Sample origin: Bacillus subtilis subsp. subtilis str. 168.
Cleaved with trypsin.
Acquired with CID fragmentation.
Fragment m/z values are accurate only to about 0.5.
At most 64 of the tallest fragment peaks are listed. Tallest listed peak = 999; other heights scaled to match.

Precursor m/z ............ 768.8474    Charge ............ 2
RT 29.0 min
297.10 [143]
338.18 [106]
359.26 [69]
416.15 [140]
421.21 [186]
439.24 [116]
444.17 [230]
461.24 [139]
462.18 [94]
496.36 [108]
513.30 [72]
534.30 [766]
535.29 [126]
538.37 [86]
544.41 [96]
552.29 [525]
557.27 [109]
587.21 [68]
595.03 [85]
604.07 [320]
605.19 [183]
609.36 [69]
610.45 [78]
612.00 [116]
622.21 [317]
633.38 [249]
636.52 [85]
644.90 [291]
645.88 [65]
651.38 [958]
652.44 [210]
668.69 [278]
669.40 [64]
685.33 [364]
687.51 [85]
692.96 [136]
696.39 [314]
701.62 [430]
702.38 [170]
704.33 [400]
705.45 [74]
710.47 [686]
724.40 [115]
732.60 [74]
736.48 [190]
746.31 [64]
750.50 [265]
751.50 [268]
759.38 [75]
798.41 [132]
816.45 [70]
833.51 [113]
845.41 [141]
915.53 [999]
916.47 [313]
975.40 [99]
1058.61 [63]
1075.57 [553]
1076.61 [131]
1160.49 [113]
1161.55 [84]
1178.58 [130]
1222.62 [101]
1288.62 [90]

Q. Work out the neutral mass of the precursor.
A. That works out to 1535.680 Da: (m/z − 1.00728) × 2.

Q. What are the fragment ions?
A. 359.26 = y3 +KLV, 544.41 = y5 +GQ, 704.33 = y6 +C(+57.02), 915.53 = y8 +PN, 1075.57 = y9 +C(+57.02), 538.37 = y9²⁺, 1222.62 = y10 +F, 612.00 = y10²⁺, 622.21 = b5, 833.51 = b7 +PN, 1178.58 = b10 +C(+57.02)GQ, 710.47 = b12²⁺ +KL, 1058.61 = y9-NH3, 297.10 = b3-H2O, 444.17 = b4-H2O, 816.45 = b7-NH3, 975.40 = b8-H2O, 1160.49 = b10-H2O, 1288.62 = b11-H2O, 705.45 = y6+i, 916.47 = y8+i, 1076.61 = y9+i, 1161.55 = b10-H2O+i

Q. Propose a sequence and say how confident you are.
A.
#1 EANFC(+57.02)PNC(+57.02)GQKLV (0.99)